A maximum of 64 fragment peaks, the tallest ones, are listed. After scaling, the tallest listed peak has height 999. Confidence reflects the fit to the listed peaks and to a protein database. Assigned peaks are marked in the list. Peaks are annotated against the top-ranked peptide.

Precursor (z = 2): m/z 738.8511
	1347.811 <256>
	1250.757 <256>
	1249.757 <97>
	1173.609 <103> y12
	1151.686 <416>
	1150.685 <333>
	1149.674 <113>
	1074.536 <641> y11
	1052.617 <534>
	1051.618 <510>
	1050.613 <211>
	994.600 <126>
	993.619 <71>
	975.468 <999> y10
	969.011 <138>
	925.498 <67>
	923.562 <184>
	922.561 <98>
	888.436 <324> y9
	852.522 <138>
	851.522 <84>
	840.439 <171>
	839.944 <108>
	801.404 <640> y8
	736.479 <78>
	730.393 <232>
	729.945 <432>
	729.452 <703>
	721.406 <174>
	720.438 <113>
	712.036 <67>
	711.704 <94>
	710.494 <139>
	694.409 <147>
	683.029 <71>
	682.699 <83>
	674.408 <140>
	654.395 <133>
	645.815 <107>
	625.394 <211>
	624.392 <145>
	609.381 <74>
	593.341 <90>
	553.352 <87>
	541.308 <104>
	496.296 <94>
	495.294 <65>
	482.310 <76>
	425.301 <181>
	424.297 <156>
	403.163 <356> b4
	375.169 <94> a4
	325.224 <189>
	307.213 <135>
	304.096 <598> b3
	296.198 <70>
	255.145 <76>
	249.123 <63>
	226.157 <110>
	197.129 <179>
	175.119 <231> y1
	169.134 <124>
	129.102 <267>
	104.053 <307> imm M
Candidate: DGMVVSSPAAMNAAR
How sure: 0.90
Modifications: none
Formula: C59H101N19O21S2
Calculated mass: 1475.6861 Da
Share of listed intensity explained: 32%
Bond coverage: 6 of 14
Residues the ladder does not order: D1-M3, P8-A14

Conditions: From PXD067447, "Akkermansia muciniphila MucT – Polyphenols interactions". This one is from Akkermansia muciniphila ATCC BAA-835. Experimental condition: strain: MucT (ATCC BAA-835); material: cells; medium: basal medium; treatment: vehicle control; time: 12 h. Proteins were proteolysed with trypsin. Run on Orbitrap Exploris 480, fragmented with HCD.